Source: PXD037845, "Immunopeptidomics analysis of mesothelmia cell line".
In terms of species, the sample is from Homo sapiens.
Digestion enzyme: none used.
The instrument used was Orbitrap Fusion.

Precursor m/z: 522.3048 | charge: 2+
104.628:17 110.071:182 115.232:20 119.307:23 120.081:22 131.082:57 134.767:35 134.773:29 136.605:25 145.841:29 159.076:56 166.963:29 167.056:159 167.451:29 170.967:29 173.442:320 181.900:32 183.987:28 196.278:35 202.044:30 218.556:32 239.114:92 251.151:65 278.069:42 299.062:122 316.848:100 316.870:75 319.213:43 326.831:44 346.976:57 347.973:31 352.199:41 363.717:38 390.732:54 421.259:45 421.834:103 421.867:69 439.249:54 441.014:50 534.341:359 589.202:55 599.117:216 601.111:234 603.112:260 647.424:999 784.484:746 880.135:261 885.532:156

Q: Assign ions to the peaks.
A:
ion	m/z
y5	647.424
y6	784.484
y4	534.341
immonium H	110.071
y7	885.532
internal TH	239.114
internal HL	251.151
a2	131.082
b2	159.076
y3	421.259
internal THL	352.199
immonium F	120.081

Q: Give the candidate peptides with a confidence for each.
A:
#1 SATHLLRVF 99%

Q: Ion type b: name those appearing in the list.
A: b2.

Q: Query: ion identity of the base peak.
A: Assignment for m/z 647.424: y5, i.e. the last 5 residues (LLRVF), charge 1+.

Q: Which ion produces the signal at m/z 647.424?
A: m/z 647.424, ion y5, the last 5 residues (LLRVF), charge 1+.